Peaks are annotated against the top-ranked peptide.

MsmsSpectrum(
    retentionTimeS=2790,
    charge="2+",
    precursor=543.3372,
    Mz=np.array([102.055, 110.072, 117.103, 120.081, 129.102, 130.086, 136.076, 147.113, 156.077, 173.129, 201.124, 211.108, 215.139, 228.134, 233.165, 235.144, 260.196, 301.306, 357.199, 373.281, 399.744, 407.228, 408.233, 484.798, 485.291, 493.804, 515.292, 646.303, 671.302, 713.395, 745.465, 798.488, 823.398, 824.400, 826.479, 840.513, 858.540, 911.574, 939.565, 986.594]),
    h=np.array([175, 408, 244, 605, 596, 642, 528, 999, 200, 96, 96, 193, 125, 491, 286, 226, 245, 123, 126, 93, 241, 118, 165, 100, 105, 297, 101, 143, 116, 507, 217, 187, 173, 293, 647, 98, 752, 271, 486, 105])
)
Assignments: y1-18 (129.10) | y1-17 (130.09) | y1 (147.11) | b2-17 (211.11) | internal-LT (215.14) | b2 (228.13) | y2 (260.20) | b6^2 (357.20) | y3 (373.28) | y8-18^2 (484.80) | y8-17^2 (485.29) | y8^2 (493.80) | b6 (713.40) | a7 (798.49) | b7 (826.48) | y7 (858.54) | b8 (939.57) | y8 (986.59)
Matches:
  VQLTRDIIK (99%)
Molecular formula: C48H88N14O14
Precursor mass error: -0.5 ppm
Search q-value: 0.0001
Organism: Mus musculus
Observed mass: 1084.660 Da

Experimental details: Sampled organism(s): Mus musculus. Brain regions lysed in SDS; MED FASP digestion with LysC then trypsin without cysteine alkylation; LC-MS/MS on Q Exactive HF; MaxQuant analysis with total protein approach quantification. Sample conditions: strain: C57BL/10J; extract: SDS lysate, MED FASP LysC and trypsin digest. For digestion, trypsin was used. Data were collected with HCD fragmentation on Q Exactive HF.